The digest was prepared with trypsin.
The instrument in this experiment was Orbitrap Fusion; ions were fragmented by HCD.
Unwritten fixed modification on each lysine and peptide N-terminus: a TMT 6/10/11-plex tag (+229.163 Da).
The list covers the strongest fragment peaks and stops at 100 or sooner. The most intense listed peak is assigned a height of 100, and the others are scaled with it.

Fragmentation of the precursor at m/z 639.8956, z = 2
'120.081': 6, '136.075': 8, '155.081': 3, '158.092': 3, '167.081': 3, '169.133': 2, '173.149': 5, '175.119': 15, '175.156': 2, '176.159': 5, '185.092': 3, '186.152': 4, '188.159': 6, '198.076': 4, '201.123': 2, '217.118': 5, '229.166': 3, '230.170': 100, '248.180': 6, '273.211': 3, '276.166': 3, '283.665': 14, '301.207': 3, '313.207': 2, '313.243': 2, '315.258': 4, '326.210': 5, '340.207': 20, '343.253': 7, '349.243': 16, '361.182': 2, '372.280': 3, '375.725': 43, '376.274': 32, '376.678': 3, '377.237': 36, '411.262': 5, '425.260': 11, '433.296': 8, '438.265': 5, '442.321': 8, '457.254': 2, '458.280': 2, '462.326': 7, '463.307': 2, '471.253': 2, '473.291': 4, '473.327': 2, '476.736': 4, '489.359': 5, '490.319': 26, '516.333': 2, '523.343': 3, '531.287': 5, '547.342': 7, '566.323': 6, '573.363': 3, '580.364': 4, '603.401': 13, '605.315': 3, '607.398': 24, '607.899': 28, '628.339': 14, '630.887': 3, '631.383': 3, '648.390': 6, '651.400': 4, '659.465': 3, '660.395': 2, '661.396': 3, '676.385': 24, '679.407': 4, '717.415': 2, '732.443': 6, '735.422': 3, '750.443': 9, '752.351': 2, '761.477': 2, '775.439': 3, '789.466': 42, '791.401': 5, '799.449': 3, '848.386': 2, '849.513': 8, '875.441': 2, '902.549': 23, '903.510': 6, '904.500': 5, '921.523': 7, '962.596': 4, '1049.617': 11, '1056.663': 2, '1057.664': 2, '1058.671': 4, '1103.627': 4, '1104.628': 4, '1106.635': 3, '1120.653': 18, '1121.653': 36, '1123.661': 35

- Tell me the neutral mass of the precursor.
  Neutral mass = 2 × (m/z − 1.00728) = 1277.777 Da.

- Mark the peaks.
  immonium F 120.081
cleaved tag 230.170
a1 349.243
y1 376.274
b1 377.237
a2 462.326
y2-NH3 473.291
b2 490.319
b3 547.342
y3 603.401
precursor-H2O^2 630.887
precursor-NH3^2 631.383
a4 648.390
b4 676.385
y4 732.443
a5 761.477
b5 789.466
y6 902.549
b6 903.510

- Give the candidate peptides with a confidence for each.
  FIGELNK - fairly high

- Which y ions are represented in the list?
  y1, y3, y4 and y6.

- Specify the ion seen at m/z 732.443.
  m/z 732.443 is assigned as y4, that is, the last 4 residues (ELNK), charge 1+.

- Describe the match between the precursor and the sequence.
  The expected m/z is 639.8947, making the error +1.4 ppm.